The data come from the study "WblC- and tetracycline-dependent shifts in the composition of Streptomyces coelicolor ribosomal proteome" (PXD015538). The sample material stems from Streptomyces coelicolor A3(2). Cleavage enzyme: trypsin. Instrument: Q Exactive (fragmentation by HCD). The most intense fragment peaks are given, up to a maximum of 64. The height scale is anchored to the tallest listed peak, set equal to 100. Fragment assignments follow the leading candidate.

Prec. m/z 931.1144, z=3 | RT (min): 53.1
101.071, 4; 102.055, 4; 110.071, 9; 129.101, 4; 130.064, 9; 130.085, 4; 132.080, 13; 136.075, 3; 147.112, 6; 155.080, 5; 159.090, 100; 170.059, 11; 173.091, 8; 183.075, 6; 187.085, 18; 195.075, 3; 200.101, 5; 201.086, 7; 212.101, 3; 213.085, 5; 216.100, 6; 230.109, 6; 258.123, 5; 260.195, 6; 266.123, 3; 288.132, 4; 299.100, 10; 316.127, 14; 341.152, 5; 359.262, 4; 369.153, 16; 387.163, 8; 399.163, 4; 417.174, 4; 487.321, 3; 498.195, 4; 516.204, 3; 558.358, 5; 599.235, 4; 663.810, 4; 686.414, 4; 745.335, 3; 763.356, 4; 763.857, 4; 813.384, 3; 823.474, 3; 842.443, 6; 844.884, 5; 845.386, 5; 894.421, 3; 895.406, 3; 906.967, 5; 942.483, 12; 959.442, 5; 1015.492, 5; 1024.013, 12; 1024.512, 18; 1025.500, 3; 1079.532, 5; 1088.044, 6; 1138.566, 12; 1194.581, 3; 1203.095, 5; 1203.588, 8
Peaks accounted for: y1 = 147.112, y2 = 260.195, y3 = 359.262, y4 = 487.321, y5 = 558.358, y6 = 686.414, y7 = 823.474, y14^2+ = 842.443, y15^2+ = 906.967, y16^2+ = 942.483, y17^2+ = 1024.013, y18^2+ = 1088.044, y19^2+ = 1138.566, y20^2+ = 1203.095, b2 = 201.086, b3 = 387.163, b4 = 516.204, y1-H2O = 129.101, y1-NH3 = 130.085, y17-NH3^2+ = 1015.492, y18-NH3^2+ = 1079.532, y20-NH3^2+ = 1194.581, b2-H2O = 183.075, b3-H2O = 369.153, b4-H2O = 498.195, a1 = 102.055, a2 = 173.091, internal AQ = 200.101, internal AW = 258.123, internal QH = 266.123, internal WE-CO = 288.132, internal WE = 316.127, internal WET-H2O = 399.163, internal WET = 417.174, imm(Q) = 101.071, imm(H) = 110.071, imm(Y) = 136.075, imm(W) = 159.090, y17^2+ isotope = 1024.512, y20^2+ isotope = 1203.588
Putative peptide: EAWETQYAEAQTRFEQHQAQVIK
How sure: very strong, 99%
Elemental formula: C123H183N35O40
Calculated monoisotopic mass: 2790.3362 Da
Intensity explained: 71%
Bonds covered: 15 of 22
Protein: Small ribosomal subunit protein bS1 (rpsA, Q9S2K5)
Residues: 420-442
Organism: Streptomyces coelicolor